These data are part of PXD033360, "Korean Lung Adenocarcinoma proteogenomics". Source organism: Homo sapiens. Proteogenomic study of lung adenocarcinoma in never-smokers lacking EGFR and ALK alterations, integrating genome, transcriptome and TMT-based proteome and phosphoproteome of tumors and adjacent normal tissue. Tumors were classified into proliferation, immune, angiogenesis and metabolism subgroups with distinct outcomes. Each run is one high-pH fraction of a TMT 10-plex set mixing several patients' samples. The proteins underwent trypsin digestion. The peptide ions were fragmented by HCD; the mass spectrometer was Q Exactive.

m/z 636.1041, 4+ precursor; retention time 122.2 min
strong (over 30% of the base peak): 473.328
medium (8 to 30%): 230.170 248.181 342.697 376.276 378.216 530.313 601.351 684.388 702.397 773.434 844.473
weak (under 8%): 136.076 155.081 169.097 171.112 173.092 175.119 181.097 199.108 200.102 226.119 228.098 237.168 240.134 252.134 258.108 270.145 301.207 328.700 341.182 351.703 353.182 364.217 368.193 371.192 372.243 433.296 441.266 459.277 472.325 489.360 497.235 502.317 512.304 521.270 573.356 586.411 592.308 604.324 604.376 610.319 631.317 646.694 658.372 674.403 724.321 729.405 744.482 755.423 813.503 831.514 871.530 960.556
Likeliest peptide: [TMT6plex]-AASAATAAPTATPAAQESGTIPK[TMT6plex]
Estimated probability: 99%
Mods: a TMT 6/10/11-plex tag on the N-terminus and a TMT 6/10/11-plex tag on K23
Calculated mass: 2540.3852 Da
Error: +0.8 ppm
Bonds covered: 14 of 22
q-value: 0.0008
Protein: Alkyldihydroxyacetonephosphate synthase, peroxisomal (AGPS, O00116)
Taxon: Homo sapiens
Neutral mass: 2540.387 Da
Order not shown by the fragments: P9-Q16, G19-T20
Marked peaks: y2 at 473.328; b6-18 at 684.388; b8 at 844.473; b5 at 601.351; cleaved tag at 230.170; y1 at 376.276; b4 at 530.313; b7 at 773.434; b6 at 702.397; y2^2+ at 237.168; b7-18 at 755.423; b3 at 459.277; internal PAAQ at 368.193; internal APT-18 at 252.134; internal PT-18 at 181.097; internal APT at 270.145; internal AP at 169.097; b2 at 372.243; internal PAAQE at 497.235; y3 at 586.411; internal AT-18 at 155.081; y5 at 744.482; internal PTAT at 371.192; internal PT-28 at 171.112; internal PT at 199.108; internal AAP at 240.134; a5 at 573.356; y6 at 831.514; b4-18 at 512.304; b1 at 301.207; internal AT at 173.092; internal AQ at 200.102; a4 at 502.317; y7 at 960.556; b3-18 at 441.266; a6 at 674.403; internal TAAP at 341.182; internal QE at 258.108; y6-18 at 813.503